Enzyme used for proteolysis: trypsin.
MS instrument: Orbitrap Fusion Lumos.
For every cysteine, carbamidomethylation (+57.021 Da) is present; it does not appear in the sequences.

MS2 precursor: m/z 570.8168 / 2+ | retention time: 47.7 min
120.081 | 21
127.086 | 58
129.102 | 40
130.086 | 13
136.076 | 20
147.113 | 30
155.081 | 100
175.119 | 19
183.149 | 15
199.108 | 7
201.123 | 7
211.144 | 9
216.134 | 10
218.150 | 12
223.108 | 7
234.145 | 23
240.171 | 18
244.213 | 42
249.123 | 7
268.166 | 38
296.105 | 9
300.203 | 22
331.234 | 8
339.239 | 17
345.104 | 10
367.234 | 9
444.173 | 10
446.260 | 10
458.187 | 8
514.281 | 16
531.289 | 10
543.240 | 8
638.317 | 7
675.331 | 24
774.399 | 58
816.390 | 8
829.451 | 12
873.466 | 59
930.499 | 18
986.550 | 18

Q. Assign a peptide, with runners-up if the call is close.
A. GPIVVNDDIAK
Estimated confidence: very high, 99%

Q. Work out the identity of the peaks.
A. b(2) at 155.081 | y(8) at 873.466 | y(7) at 774.399 | a(2) at 127.086 | y(1)-H2O at 129.102 | b(3) at 268.166 | y(1) at 147.113 | y(6) at 675.331 | a(3) at 240.171 | y(9) at 986.550 | a(4) at 339.239 | int(PI-CO) at 183.149 | y(1)-NH3 at 130.086 | y(2) at 218.150 | int(VNDD) at 444.173 | y(4) at 446.260 | int(NDD) at 345.104 | b(4) at 367.234 | int(PI) at 211.144 | y(3) at 331.234 | int(NDDI) at 458.187 | y(2)-NH3 at 201.123